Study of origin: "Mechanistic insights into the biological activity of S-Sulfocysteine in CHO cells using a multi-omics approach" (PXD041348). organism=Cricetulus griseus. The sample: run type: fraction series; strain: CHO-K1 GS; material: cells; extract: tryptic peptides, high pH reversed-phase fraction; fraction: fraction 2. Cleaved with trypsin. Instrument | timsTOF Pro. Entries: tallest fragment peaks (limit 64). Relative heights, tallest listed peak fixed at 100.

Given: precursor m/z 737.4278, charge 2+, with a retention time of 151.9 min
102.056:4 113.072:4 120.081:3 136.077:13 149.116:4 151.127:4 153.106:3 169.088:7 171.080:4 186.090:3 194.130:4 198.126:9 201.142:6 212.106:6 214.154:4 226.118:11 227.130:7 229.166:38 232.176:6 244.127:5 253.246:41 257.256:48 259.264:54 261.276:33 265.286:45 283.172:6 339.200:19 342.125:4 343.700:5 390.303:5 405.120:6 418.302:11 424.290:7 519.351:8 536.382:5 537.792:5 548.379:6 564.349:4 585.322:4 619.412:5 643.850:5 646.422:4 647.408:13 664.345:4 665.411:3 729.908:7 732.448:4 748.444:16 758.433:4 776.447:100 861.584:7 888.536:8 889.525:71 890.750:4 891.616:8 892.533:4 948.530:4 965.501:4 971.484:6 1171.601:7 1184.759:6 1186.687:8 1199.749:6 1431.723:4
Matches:
* [TMTpro]-ITQEIPQLLD, probability 90%
Mods: a TMTpro tag on the N-terminus; Molecular formula: C60[13C]7H113N13[15N]2O21; Monoisotopic mass: 1472.8411 Da; Precursor mass error: -0.0 ppm; Explained intensity: 29%; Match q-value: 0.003; Protein: Neutral cholesterol ester hydrolase 1 (Nceh1, G3H6H1); Neutral mass: 1472.841 Da; Cleavage: one end was not made by the enzyme
What each peak is: y5 = 585.32; b1 = 418.30; b2 = 519.35; b3 = 647.41; b4 = 776.45; b5 = 889.53; b4-H2O = 758.43; a1 = 390.30; a3 = 619.41; imm E = 102.06